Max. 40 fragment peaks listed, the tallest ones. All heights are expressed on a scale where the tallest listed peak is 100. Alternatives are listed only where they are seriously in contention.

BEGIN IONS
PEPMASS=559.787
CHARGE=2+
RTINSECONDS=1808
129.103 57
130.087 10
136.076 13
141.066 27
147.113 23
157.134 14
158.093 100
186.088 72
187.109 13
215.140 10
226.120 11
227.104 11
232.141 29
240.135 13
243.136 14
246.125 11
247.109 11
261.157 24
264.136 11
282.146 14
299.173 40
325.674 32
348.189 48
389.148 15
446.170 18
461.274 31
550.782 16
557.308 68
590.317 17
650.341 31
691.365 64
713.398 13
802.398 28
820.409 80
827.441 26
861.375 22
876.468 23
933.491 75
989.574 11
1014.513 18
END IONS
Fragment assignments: no ion series assigned
Candidate peptides: no reliable match
Measured neutral mass: 1117.559 Da

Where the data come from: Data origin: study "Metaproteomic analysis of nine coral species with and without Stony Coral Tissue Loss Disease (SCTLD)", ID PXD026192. Experimental condition: organism: Pseudodiploria clivosa; material: coral nubbin (tissue with skeleton). Proteins were subjected to digestion with trypsin. The mass spectrometer was Orbitrap Fusion Lumos.